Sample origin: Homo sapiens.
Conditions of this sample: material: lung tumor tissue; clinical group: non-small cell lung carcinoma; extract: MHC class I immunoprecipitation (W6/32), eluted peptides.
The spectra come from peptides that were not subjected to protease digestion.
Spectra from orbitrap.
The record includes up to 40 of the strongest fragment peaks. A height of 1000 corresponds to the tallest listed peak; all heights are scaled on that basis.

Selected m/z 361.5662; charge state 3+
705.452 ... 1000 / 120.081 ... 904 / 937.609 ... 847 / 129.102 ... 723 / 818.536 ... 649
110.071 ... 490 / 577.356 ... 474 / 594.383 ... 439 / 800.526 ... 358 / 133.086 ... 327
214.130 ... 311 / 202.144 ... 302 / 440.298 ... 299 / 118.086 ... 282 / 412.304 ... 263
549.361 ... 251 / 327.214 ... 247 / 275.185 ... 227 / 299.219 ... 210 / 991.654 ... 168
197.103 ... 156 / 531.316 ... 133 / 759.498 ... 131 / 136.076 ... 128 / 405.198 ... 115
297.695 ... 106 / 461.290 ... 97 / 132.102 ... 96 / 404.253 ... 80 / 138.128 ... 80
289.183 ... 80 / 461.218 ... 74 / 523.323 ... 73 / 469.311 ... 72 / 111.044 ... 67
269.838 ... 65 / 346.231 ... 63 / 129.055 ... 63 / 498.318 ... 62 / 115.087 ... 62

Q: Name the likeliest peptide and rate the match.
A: GRIIHKLFV, probability 0.99

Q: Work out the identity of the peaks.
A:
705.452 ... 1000 b6 / 120.081 ... 904 immonium F / 937.609 ... 847 ? / 129.102 ... 723 ? / 818.536 ... 649 b7
110.071 ... 490 immonium H / 577.356 ... 474 b5 / 594.383 ... 439 ? / 800.526 ... 358 b7-18 / 133.086 ... 327 ?
214.130 ... 311 b2 / 202.144 ... 302 ? / 440.298 ... 299 b4 / 118.086 ... 282 y1 / 412.304 ... 263 a4
549.361 ... 251 a5 / 327.214 ... 247 b3 / 275.185 ... 227 ? / 299.219 ... 210 a3 / 991.654 ... 168 ?
197.103 ... 156 b2-17 / 531.316 ... 133 ? / 759.498 ... 131 ? / 136.076 ... 128 ? / 405.198 ... 115 ?
297.695 ... 106 ? / 461.290 ... 97 ? / 132.102 ... 96 ? / 404.253 ... 80 ? / 138.128 ... 80 ?
289.183 ... 80 b5^2+ / 461.218 ... 74 ? / 523.323 ... 73 ? / 469.311 ... 72 ? / 111.044 ... 67 ?
269.838 ... 65 ? / 346.231 ... 63 ? / 129.055 ... 63 ? / 498.318 ... 62 ? / 115.087 ... 62 ?

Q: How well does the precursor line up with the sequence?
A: The theoretical value, m/z 361.5660, yields a relative error of +0.7 ppm.

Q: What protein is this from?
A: Rab3 GTPase-activating protein catalytic subunit (RAB3GAP1, Q15042), residues 891 to 899.

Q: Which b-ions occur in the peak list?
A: b2, b3, b4, b5, b6 and b7.

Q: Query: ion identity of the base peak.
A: The ion at m/z 705.452 is b6, corresponding to the first 6 residues (GRIIHK), charge 1+.